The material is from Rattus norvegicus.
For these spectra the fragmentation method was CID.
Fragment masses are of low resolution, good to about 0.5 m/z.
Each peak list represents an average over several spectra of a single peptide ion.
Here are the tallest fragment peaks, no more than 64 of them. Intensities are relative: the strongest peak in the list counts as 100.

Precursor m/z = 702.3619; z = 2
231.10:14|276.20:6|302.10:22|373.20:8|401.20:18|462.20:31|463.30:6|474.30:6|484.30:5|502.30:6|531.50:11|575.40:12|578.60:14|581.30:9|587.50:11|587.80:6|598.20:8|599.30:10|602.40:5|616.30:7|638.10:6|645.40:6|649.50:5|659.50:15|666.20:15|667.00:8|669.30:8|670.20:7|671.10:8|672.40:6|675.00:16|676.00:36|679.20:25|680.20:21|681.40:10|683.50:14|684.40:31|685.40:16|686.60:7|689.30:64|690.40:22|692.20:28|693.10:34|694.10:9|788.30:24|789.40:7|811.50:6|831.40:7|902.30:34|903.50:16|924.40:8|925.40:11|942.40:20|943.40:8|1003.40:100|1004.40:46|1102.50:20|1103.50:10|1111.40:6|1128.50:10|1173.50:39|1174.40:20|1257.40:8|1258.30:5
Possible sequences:
1. TEAVTNVNLWEK, probability 0.99
Chemical formula: C62H98N16O21 | Calculated monoisotopic mass: 1402.7092 Da | Share of listed intensity explained: 62% | Protein match: 11-beta-hydroxysteroid dehydrogenase type 2 (Hsd11b2, P50233) | Location: 267-278 | Taxon: Rattus norvegicus | Order taken from the database: T1-E2, N8-L9
Marked peaks: 231.10 b2, 276.20 y2, 302.10 b3, 373.20 a4, 401.20 b4, 462.20 y3, 463.30 y3 iso1, 474.30 a5, 484.30 b5-H2O, 587.50 y10++, 598.20 b6-H2O, 616.30 b6, 672.40 y5-NH3, 689.30 y5, 690.40 y5 iso1, 693.10 precursor-H2O++, 788.30 y6, 789.40 y6 iso1, 902.30 y7, 924.40 b9-H2O, 925.40 b9-NH3, 942.40 b9, 943.40 b9 iso1, 1003.40 y8, 1004.40 y8 iso1, 1102.50 y9, 1103.50 y9 iso1, 1111.40 b10-NH3, 1128.50 b10, 1173.50 y10, 1174.40 y10 iso1, 1257.40 b11, 1258.30 b11 iso1